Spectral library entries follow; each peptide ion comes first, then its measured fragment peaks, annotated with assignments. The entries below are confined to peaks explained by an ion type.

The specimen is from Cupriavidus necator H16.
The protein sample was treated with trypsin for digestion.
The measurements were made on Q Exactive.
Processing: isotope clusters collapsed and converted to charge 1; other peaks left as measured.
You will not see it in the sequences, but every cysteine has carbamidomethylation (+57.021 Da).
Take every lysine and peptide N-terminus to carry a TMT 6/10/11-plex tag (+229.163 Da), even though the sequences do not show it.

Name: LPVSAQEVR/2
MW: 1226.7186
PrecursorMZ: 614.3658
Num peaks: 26
101.072 7 Q immonium
102.056 4 E immonium
112.088 4 R-NH3 immonium
158.093 7 y1-NH3
175.120 29 y1
230.172 100 tag ion
257.162 6 y2-NH3
274.189 28 y2
284.159 5 PVS internal
315.261 38 a1
343.256 44 b1
355.197 3 PVSA internal
416.180 3 SAQE internal
539.377 5 b3
608.400 4 b4-H2O
612.301 4 PVSAQE internal
626.409 7 b4
679.438 4 b5-H2O
689.360 7 y6
697.446 8 b5
788.429 7 y7
825.506 5 b6
868.455 5 y8-NH3
885.481 71 y8
954.547 10 b7
1227.732 79 precursor
Assignment confidence: confident

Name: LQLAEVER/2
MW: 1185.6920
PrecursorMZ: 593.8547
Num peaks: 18
101.072 7 Q immonium
102.056 11 E immonium
112.088 8 R-NH3 immonium
158.093 11 y1-NH3
175.120 72 y1
230.171 82 tag ion
315.261 10 a1
343.256 14 b1
403.232 15 y3
471.316 13 b2
584.399 7 b3
655.436 10 b4
716.396 5 y6
784.478 24 b5
844.452 8 y7
883.547 5 b6
1012.591 6 b7
1186.703 100 precursor
Assignment confidence: confident